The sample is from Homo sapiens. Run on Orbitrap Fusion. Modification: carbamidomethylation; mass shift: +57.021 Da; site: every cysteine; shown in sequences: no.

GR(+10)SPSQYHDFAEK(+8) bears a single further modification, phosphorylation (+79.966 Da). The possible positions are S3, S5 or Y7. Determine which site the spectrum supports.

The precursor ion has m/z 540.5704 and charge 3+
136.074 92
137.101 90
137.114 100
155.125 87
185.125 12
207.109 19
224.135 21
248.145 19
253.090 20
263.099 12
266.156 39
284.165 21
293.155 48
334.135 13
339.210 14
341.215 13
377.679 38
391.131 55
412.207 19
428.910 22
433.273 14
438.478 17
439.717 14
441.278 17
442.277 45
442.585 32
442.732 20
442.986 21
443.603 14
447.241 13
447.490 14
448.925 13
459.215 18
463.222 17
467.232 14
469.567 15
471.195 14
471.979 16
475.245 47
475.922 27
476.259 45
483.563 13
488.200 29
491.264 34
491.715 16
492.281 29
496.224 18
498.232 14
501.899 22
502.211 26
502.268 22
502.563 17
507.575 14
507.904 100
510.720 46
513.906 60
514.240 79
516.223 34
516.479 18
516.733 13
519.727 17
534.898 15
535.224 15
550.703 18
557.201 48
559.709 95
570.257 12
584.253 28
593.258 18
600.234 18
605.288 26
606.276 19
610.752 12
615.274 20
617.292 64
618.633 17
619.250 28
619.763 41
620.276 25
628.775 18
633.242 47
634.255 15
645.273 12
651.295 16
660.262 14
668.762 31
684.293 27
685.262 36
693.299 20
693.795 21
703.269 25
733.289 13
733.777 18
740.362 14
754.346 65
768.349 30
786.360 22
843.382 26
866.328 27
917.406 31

On the basis of b3 at 391.131 and y10^2 at 615.274, the site that fits is S3, not S5. There is a fit between b3 at 391.131, b6 at 703.269 and y7 at 917.406 and S3, and none between b3 at 391.131, b6 at 703.269 and y7 at 917.406 and Y7. The residue carrying it is S3: GR(+10)S(ph)PSQYHDFAEK(+8).

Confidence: firm
What each peak is: 136.07 immonium Y, 137.11 y1-18, 155.13 y1, 207.11 b2-17, 224.14 b2, 253.09 HD internal, 263.10 DF internal, 266.16 y2-18, 284.17 y2, 293.16 b3-98, 334.14 DFA internal, 377.68 y6^2, 391.13 b3, 459.22 y7^2, 471.20 HDFA internal, 502.27 y4, 507.90 prec-98^3, 510.72 b9-98^2, 550.70 b9-18^2, 557.20 b5-18, 559.71 b9^2, 584.25 b10-98^2, 605.29 b6-98, 606.28 y10-18^2, 615.27 y10^2, 617.29 y5, 633.24 b10^2, 668.76 b11^2, 684.29 b12-98^2, 685.26 b6-18, 703.27 b6, 733.29 b12^2, 754.35 y6, 768.35 b7-98, 866.33 b7, 917.41 y7